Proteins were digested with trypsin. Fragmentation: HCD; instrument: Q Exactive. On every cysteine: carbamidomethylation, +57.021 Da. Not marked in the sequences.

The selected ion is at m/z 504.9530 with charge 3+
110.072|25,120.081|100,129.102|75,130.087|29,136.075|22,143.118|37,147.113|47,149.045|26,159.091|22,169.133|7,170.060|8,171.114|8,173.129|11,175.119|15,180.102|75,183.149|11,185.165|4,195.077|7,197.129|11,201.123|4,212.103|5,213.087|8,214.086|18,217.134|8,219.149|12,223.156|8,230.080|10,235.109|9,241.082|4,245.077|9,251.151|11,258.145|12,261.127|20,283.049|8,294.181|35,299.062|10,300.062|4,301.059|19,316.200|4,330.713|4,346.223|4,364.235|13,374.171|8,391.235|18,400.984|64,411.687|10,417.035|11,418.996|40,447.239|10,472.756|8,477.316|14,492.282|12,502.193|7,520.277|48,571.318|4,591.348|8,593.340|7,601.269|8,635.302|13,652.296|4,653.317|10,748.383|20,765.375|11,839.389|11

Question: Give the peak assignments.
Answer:
147.113  y1
294.181  y2
391.235  y3
492.282  y4
591.348  y5
251.151  b2
364.235  b3
477.316  b4
129.102  y1-H2O
130.087  y1-NH3
346.223  b3-H2O
316.200  b6-H2O^2+
223.156  a2
110.072  imm(H)
120.081  imm(F)

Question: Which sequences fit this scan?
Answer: HILIATGSEVTPFK, probability 99%

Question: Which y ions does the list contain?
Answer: y1, y2, y3, y4 and y5.

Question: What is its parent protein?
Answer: dihydrolipoyl dehydrogenase (TRIADDRAFT_63944, B3RY02, Trichoplax adhaerens), residues 174 to 187.

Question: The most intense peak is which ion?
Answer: Identity of m/z 120.081: imm(F) - the immonium ion of phenylalanine.